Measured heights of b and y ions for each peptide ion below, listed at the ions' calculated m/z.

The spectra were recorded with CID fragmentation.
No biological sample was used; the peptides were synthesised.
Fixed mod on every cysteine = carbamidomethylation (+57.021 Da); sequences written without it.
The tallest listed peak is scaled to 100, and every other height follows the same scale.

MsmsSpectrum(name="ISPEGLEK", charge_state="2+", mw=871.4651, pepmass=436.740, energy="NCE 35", data=[(201.123,32,"b2"),(336.682,80,"y6++"),(380.198,2,"y7++"),(672.356,100,"y6"),(759.388,6,"y7")])

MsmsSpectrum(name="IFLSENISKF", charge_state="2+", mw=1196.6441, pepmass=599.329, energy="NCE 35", data=[(261.160,48,"b2"),(294.181,13,"y2"),(374.244,15,"b3"),(381.213,22,"y3"),(461.276,4,"b4"),(469.253,6,"y8++"),(494.297,5,"y4"),(516.790,33,"b9++"),(542.787,4,"y9++"),(590.318,31,"b5"),(608.340,8,"y5"),(704.361,7,"b6"),(737.383,10,"y6"),(817.445,28,"b7"),(824.415,48,"y7"),(904.477,31,"b8"),(937.499,100,"y8"),(1032.572,37,"b9"),(1084.567,7,"y9")])

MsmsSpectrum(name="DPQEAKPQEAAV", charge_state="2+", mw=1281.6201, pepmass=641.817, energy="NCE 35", data=[(189.123,2,"y2"),(260.160,1,"y3"),(341.146,3,"b3"),(389.203,2,"y4"),(447.719,2,"b8++"),(470.188,15,"b4"),(471.748,2,"y9++"),(512.241,6,"b9++"),(517.262,1,"y5"),(535.777,8,"y10++"),(541.225,53,"b5"),(547.759,62,"b10++"),(583.278,100,"b11++"),(584.304,62,"y11++"),(614.314,27,"y6"),(669.320,13,"b6"),(742.409,13,"y7"),(766.373,2,"b7"),(813.446,15,"y8"),(894.432,5,"b8"),(942.489,9,"y9"),(1023.474,6,"b9"),(1070.548,2,"y10"),(1094.511,16,"b10"),(1165.548,3,"b11")])

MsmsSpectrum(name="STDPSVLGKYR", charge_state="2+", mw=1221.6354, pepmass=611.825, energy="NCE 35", data=[(338.182,3,"y2"),(368.229,2,"y6++"),(411.745,2,"y7++"),(460.272,100,"y8++"),(466.277,2,"y3"),(517.785,12,"y9++"),(523.299,16,"y4"),(524.769,3,"b10++"),(568.309,1,"y10++"),(587.267,3,"b6"),(636.383,16,"y5"),(700.351,2,"b7"),(735.451,5,"y6"),(822.483,5,"y7"),(919.536,12,"y8"),(1034.563,3,"y9")])

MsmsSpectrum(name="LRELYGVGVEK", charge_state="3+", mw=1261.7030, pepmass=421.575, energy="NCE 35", data=[(135.600,7,"b2++"),(147.113,3,"y1"),(216.626,3,"y4++"),(256.663,4,"b4++"),(266.160,12,"y5++"),(270.192,8,"b2"),(276.155,4,"y2"),(294.671,30,"y6++"),(338.195,42,"b5++"),(366.706,13,"b6++"),(375.224,8,"y3"),(376.203,24,"y7++"),(399.235,5,"b3"),(416.240,2,"b7++"),(432.245,100,"y4"),(432.745,24,"y8++"),(444.751,11,"b8++"),(494.285,3,"b9++"),(512.319,29,"b4"),(531.314,15,"y5"),(558.806,9,"b10++"),(575.317,8,"y10++"),(588.335,66,"y6"),(675.382,19,"b5"),(732.404,13,"b6"),(751.398,5,"y7"),(831.472,3,"b7")])

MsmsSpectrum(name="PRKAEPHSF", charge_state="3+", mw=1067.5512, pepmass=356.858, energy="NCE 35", data=[(166.086,20,"y1"),(227.150,6,"b4++"),(253.118,37,"y2"),(254.161,23,"b2"),(291.672,11,"b5++"),(308.640,6,"y5++"),(340.198,6,"b6++"),(382.256,17,"b3"),(408.206,100,"y7++"),(452.243,37,"b8++"),(453.293,20,"b4"),(487.230,20,"y4"),(582.336,6,"b5")])

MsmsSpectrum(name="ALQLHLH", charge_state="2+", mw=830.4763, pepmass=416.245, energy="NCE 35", data=[(156.077,16,"y1"),(185.128,42,"b2"),(269.161,14,"y2"),(313.187,27,"b3"),(324.185,42,"y5++"),(380.727,35,"y6++"),(406.220,37,"y3"),(426.271,5,"b4"),(519.304,70,"y4"),(563.330,10,"b5"),(647.362,100,"y5"),(676.414,20,"b6")])